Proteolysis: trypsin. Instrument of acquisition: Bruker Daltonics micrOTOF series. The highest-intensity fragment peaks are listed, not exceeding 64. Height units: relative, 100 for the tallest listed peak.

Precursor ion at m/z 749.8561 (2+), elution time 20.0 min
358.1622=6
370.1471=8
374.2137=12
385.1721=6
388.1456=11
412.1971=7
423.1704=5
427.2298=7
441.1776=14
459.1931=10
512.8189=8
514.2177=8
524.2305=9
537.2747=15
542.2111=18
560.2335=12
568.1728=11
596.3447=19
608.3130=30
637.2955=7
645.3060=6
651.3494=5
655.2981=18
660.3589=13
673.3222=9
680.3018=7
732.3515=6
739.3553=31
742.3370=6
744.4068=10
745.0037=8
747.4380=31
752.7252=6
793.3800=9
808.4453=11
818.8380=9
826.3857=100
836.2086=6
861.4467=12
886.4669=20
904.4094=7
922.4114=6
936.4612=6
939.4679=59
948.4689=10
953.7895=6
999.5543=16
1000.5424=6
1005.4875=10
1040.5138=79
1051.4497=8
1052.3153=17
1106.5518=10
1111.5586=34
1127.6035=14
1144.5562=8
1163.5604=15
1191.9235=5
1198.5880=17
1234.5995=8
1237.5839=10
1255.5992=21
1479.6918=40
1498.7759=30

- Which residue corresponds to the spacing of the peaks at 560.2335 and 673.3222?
  They sit 113.0887 apart, and that matches leucine or isoleucine (L/I) (residue mass 113.0841).

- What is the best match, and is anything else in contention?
  DGAGSATLSMAYAGAR [confident]

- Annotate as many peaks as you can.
  374.2137,y4
388.1456,b5
441.1776,b6-H2O
537.2747,y5
560.2335,b7
608.3130,y6
655.2981,b8-H2O
673.3222,b8
739.3553,y7
742.3370,b9-H2O
826.3857,y8
939.4679,y9
1040.5138,y10
1111.5586,y11
1198.5880,y12
1237.5839,y13-H2O
1255.5992,y13

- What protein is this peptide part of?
  Malate dehydrogenase (P43SY_008610, A0AAD5LJL8, Pythium insidiosum), residues 236 to 251.

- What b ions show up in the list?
  b5, b7 and b8.

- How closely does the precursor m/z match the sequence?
  m/z calculated: 749.8514. Resulting error: +6.3 ppm.

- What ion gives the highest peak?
  Peak at m/z 826.3857, assigned y8: the last 8 residues (SMAYAGAR), charge 1+.